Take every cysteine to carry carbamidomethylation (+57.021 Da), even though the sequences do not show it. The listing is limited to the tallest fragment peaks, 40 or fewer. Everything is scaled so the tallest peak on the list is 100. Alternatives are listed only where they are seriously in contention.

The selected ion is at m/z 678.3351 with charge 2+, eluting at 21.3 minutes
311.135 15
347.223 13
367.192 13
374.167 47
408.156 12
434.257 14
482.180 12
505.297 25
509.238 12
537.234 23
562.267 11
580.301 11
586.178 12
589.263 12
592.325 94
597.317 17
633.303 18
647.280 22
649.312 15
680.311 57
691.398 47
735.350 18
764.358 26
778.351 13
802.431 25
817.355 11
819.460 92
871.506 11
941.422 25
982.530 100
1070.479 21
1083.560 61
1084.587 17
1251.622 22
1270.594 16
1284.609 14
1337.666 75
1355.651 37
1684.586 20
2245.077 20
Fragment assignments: [(347.223, "y3 +ISK"), (434.257, "y4 +S"), (505.297, "y5 +A"), (592.325, "y6 +S"), (691.398, "y7 +V"), (819.460, "y8 +Q"), (982.530, "y9 +Y"), (1083.560, "y10 +T"), (374.167, "b4"), (537.234, "b5 +Y"), (764.358, "b7 +QV"), (802.431, "y8-NH3"), (597.317, "y11-H2O++"), (1251.622, "y12-NH3"), (647.280, "b6-H2O"), (509.238, "a5")]
ID: SGQTYQVSASISK
ID confidence: highly likely, 90%
Alternative assignments: nothing close
PTMs: none; Theoretical neutral mass: 1354.6729 Da; Explained intensity: 57%; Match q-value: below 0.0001; Protein match: RagB/SusD domain protein (Fjoh_3944, A5FCW3); Location: 367-379; Species: Flavobacterium johnsoniae

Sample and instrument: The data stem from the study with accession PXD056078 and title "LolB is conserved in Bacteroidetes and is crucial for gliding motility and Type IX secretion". Source species: Flavobacterium johnsoniae. The proteins had been digested by trypsin. MS used: timsTOF Pro.